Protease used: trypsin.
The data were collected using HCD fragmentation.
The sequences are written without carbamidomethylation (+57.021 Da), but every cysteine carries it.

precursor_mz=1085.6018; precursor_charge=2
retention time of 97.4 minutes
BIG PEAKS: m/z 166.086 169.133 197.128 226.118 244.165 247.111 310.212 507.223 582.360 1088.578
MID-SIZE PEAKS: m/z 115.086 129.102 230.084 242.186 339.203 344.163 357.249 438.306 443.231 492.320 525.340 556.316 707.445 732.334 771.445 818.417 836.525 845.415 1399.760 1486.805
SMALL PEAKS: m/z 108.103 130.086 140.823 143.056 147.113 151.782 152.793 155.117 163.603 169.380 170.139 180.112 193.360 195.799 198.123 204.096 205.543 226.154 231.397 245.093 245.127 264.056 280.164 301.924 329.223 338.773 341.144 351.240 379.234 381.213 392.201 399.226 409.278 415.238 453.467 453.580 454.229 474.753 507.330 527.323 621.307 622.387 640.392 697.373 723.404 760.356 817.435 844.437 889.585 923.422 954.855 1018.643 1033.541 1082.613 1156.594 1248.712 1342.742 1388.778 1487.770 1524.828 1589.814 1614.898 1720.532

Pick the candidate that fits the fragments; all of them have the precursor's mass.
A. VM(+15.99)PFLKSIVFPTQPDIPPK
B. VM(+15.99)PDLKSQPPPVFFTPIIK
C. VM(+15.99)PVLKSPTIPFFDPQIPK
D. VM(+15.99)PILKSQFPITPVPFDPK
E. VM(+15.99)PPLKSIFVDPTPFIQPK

C
Series b and y, matched ions: 4 for A, 3 for B, 13 for C, 4 for D and 4 for E.

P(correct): 0.99
Annotated peaks: 147.113 = y1, 244.165 = y2, 357.249 = y3, 582.360 = y5, 1088.578 = y9, 1399.760 = y12, 1486.805 = y13, 1614.898 = y14, 247.111 = b2, 344.163 = b3, 443.231 = b4, 556.316 = b5, 771.445 = b7, 129.102 = y1-H2O, 130.086 = y1-NH3, 226.154 = y2-H2O, 280.164 = b3-CH4SO, 379.234 = b4-CH4SO, 492.320 = b5-CH4SO, 707.445 = b7-CH4SO, 415.238 = a4, 310.212 = int. PVL, 339.203 = int. PQI, 341.144 = int. DPQ, 399.226 = int. SPTI, 438.306 = int. PVLK, 454.229 = int. DPQI, 507.223 = int. PFFD, 525.340 = int. PVLKS, 622.387 = int. PVLKSP, 732.334 = int. PFFDPQ